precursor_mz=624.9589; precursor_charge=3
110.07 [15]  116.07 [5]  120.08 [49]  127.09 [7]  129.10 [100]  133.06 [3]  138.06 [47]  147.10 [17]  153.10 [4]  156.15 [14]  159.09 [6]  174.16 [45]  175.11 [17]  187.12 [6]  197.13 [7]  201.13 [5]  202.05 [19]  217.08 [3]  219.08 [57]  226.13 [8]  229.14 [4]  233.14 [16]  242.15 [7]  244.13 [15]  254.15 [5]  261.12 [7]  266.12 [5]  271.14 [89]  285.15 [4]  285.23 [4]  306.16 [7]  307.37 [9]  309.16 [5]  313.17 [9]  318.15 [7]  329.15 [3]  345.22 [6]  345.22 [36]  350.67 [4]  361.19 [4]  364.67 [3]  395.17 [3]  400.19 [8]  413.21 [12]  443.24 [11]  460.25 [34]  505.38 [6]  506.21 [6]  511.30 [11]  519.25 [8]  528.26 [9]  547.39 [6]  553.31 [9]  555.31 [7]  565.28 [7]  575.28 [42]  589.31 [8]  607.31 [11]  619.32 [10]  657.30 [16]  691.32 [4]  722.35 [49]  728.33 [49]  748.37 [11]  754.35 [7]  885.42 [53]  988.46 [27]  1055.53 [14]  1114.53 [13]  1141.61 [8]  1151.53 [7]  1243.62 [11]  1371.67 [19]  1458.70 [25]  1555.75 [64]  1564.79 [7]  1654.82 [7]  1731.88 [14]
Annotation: 110.07: imm(H); 120.08: imm(F); 329.15: b5 2+; 345.22: y3; 364.67: b6 2+; 395.17: int HQE; 400.19: b3; 413.21: b7 2+; 460.25: y4; 528.26: b4; 575.28: y5; 657.30: b5; 722.35: y6; 728.33: b6; 885.42: y7; 988.46: b8; 1151.53: b9
Rank 1: YVHQEAPYYFDN[Deamidated]GIR
Confidence: secure, 99%
Modified residues: deamidation on N12; Mass error: +3.7 ppm; Intensity explained: 32%; Bond coverage: 10 of 14; Precursor neutral mass: 1871.855 Da

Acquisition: The proteins were cleaved with trypsin.